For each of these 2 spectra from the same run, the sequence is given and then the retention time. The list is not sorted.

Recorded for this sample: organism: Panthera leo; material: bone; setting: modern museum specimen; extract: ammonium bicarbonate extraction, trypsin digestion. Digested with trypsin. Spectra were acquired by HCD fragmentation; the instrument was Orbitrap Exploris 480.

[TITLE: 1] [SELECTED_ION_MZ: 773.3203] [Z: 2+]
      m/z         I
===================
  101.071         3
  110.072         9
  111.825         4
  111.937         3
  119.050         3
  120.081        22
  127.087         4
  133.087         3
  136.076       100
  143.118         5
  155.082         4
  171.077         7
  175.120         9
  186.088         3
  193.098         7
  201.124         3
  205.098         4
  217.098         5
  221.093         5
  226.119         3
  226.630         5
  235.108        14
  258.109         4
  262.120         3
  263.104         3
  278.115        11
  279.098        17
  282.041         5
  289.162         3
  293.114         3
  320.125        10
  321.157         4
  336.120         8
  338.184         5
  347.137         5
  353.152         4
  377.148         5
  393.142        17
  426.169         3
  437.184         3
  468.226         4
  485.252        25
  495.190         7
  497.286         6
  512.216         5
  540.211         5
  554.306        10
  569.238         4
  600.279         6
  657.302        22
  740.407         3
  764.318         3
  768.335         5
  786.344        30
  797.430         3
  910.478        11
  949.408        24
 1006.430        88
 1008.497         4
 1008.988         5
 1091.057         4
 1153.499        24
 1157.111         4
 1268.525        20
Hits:
* GGYDFGYEGDFYR (firm, 99%)
Assignments: 175.120 is y1 | 338.184 is y2 | 485.252 is y3 | 600.279 is y4 | 657.302 is y5 | 786.344 is y6 | 949.408 is y7 | 1006.430 is y8 | 1153.499 is y9 | 1268.525 is y10 | 278.115 is b3 | 393.142 is b4 | 540.211 is b5 | 321.157 is y2-NH3 | 468.226 is y3-NH3 | 768.335 is y6-H2O | 512.216 is a5 | 764.318 is p-H2O^2 | 193.098 is GY-CO internal | 205.098 is FG internal | 221.093 is GY internal | 235.108 is DF-CO internal | 263.104 is DF internal | 279.098 is YD internal | 293.114 is YE internal | 320.125 is DFG internal | 336.120 is GYD internal | 426.169 is YDF internal | 120.081 is F immonium | 136.076 is Y immonium
Elution time: 72.6 minutes

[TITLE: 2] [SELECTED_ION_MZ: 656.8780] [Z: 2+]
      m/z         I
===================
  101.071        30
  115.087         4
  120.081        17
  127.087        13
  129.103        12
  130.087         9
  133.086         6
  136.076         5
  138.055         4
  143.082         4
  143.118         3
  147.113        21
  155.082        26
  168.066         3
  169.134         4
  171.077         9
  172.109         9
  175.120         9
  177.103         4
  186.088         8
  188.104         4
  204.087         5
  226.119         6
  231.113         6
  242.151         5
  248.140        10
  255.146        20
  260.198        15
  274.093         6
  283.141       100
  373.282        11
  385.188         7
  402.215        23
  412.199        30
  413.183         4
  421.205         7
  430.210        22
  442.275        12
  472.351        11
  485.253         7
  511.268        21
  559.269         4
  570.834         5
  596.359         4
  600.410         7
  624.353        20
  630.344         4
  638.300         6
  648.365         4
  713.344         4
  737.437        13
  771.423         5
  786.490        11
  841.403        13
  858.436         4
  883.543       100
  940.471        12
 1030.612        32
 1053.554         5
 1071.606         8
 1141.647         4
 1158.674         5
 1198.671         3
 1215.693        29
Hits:
* PGQFPWQVLLK (firm, 99%)
Assignments: 147.113 is y1 | 260.198 is y2 | 373.282 is y3 | 472.351 is y4 | 600.410 is y5 | 786.490 is y6 | 883.543 is y7 | 442.275 is y7^2 | 1030.612 is y8 | 1158.674 is y9 | 1215.693 is y10 | 155.082 is b2 | 283.141 is b3 | 430.210 is b4 | 713.344 is b6 | 841.403 is b7 | 940.471 is b8 | 1053.554 is b9 | 129.103 is y1-H2O | 130.087 is y1-NH3 | 1141.647 is y9-NH3 | 1198.671 is y10-NH3 | 412.199 is b4-H2O | 413.183 is b4-NH3 | 127.087 is a2 | 255.146 is a3 | 402.215 is a4 | 648.365 is p-NH3^2 | 186.088 is GQ internal | 511.268 is PWQV internal | 559.269 is QFPW internal | 624.353 is PWQVL internal | 737.437 is PWQVLL internal | 101.071 is Q immonium | 120.081 is F immonium
Elution time: 58.4 minutes